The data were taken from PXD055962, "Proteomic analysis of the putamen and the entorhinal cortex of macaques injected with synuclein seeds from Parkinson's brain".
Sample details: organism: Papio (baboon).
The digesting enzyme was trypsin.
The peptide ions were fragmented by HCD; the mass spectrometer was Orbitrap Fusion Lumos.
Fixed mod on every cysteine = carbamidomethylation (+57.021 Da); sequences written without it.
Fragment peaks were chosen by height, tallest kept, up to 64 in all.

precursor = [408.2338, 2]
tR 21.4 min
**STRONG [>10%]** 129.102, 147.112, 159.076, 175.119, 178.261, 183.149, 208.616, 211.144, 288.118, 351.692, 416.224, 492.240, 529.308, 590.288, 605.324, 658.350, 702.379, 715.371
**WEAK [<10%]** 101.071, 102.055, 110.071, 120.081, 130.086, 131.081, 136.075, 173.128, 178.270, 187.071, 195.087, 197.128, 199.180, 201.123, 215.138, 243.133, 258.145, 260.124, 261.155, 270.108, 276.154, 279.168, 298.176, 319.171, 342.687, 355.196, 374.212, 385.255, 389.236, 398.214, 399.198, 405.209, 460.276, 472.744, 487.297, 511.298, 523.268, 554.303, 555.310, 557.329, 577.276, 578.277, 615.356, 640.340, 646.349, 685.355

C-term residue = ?
K, that is, lysine.

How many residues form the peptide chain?
The peptide has 8 residues.

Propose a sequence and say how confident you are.
IPLSGSNK
Assignment confidence: 99%

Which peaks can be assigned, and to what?
129.10: y1-H2O | 130.09: y1-NH3 | 147.11: y1 | 183.15: a2 | 211.14: b2 | 258.15: LSG internal | 261.16: y2 | 298.18: PLS internal | 342.69: y7-H2O²⁺ | 351.69: y7²⁺ | 355.20: PLSG internal | 405.21: y4 | 492.24: y5 | 555.31: b6 | 605.32: y6 | 685.36: y7-NH3 | 702.38: y7
Probable second peptide in the scan: TGELPGSR, charge 2, m/z 408.71; its peaks: 159.08: b2 | 175.12: y1 | 288.12: b3 | 319.17: y3 | 416.22: y4 | 529.31: y5 | 658.35: y6 | 715.37: y7